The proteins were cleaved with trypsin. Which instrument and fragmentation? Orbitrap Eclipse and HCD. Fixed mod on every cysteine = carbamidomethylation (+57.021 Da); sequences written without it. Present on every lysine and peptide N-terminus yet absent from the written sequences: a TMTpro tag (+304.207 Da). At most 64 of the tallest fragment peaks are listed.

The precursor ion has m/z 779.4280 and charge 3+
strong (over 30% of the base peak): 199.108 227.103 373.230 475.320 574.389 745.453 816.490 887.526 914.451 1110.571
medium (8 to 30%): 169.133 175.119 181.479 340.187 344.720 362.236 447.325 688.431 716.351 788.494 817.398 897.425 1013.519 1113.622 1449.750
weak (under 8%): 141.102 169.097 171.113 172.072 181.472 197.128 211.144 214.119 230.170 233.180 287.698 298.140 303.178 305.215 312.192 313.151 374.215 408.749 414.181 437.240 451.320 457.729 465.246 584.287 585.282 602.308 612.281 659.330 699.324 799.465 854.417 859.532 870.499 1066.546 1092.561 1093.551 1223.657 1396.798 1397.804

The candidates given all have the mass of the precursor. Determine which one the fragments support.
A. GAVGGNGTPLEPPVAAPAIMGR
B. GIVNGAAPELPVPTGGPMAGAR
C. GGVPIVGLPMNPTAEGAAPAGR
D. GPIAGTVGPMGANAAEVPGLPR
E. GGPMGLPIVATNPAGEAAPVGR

Candidate B, GIVNGAAPELPVPTGGPMAGAR. Per candidate, the matched b and y ions number 2 for A, 21 for B, 3 for C, 2 for D and 2 for E.

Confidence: 99%
Ions assigned:
141.10  internal-AP-CO
169.10  internal-AP
169.13  internal-PV-CO
171.11  internal-PT-CO
172.07  internal-NG
175.12  y1+
197.13  internal-PV
199.11  internal-PT
211.14  internal-LP
214.12  internal-VN
227.10  internal-PE
298.14  internal-APE
303.18  y3+
305.22  intact tag
313.15  internal-PTGG
340.19  internal-PEL
362.24  b1+
374.22  y4+
437.24  internal-PELP
447.33  a2+
457.73  y10++
475.32  b2+
574.39  b3+
585.28  y6-NH3+
602.31  y6+
659.33  y7+
688.43  b4+
699.32  y8-NH3+
716.35  y8+
745.45  b5+
788.49  a6+
799.47  b6-NH3+
816.49  b6+
817.40  y9+
859.53  a7+
870.50  b7-NH3+
887.53  b7+
897.43  y10-NH3+
914.45  y10+
1013.52  y11+
1092.56  y12-H2O+
1093.55  y12-NH3+
1110.57  y12+
1113.62  b9+
1223.66  y13+
1449.75  y15+